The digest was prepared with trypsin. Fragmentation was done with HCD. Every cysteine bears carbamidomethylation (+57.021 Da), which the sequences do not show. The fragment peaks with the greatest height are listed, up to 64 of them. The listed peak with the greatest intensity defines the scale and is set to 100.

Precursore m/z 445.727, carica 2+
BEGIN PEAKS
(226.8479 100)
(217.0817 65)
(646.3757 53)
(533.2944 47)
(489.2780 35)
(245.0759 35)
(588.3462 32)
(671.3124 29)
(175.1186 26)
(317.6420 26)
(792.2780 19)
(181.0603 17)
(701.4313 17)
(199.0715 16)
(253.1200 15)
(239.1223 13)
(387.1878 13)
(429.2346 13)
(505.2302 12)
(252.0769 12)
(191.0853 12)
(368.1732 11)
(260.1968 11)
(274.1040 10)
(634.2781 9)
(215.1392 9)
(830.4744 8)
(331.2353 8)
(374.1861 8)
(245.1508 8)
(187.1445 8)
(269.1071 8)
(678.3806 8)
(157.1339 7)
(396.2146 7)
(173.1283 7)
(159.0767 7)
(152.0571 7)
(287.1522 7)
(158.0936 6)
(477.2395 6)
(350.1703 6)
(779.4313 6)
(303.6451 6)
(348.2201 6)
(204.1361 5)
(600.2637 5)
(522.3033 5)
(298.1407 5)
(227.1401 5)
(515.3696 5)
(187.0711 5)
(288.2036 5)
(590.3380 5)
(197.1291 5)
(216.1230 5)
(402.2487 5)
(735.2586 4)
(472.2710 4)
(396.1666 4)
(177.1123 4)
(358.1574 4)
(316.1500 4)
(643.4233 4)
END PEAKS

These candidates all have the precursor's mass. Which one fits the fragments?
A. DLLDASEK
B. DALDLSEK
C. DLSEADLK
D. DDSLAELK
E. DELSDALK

It is E, DELSDALK. b and y ions matched in the spectrum: 0 for A, 1 for B, 2 for C, 1 for D and 6 for E.

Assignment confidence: highly likely
Fragment assignments: {"a2+": 217.08, "b2+": 245.08, "y2+": 260.20, "int(SDA)": 274.10, "int(LSD-H2O)": 298.14, "int(LSD)": 316.15, "y3+": 331.24, "b3+": 358.16, "int(LSDA)": 387.19, "y4-NH3+": 429.23, "y5+": 533.29, "y6+": 646.38}
Probably mixed in: HMVHELVSNLR (3+), giving y1+ 175.12, b2+ 269.11, y2+ 288.20, b3+ 368.17, y3+ 402.25, y4+ 489.28, b4+ 505.23, y5+ 588.35, b5+ 634.28, y6+ 701.43, y7+ 830.47